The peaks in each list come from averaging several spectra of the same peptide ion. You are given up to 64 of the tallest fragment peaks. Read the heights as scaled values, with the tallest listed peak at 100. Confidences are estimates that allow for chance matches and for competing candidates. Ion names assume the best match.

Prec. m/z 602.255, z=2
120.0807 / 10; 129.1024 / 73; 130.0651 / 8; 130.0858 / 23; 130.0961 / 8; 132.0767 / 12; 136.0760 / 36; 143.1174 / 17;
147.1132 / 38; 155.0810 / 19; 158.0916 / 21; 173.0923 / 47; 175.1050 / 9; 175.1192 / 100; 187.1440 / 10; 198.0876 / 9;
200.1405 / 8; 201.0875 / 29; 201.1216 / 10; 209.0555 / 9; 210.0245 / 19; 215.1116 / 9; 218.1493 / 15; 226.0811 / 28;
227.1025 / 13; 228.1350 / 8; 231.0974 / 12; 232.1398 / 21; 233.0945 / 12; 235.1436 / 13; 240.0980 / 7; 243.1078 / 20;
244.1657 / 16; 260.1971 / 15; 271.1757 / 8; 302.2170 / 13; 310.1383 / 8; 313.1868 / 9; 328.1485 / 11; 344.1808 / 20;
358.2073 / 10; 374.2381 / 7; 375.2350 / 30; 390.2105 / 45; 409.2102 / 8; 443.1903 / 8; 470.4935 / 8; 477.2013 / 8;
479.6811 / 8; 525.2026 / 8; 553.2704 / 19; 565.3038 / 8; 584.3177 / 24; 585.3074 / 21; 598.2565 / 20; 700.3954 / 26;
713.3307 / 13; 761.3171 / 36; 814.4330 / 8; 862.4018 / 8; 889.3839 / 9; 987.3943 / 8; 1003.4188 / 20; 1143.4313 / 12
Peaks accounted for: y1 at 175.12, a2 at 173.09, y4 at 390.21, y6 at 761.32, imm Y at 136.08, b2 at 201.09, y2 at 232.14, y1-NH3 at 158.09, y5 at 598.26, y8 at 1003.42, y2-NH3 at 215.11, y7 at 889.38, b4 at 443.19
Plausible peptides: {"AENQYY(+44.99)GTGR": 0.50, "AENQY(+44.99)YGTGR": 0.45}
Protein: Small ribosomal subunit protein uS9 (rpsI, P0A7X3); Species: Escherichia coli

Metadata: Organism: Escherichia coli. Fragmentation method: HCD.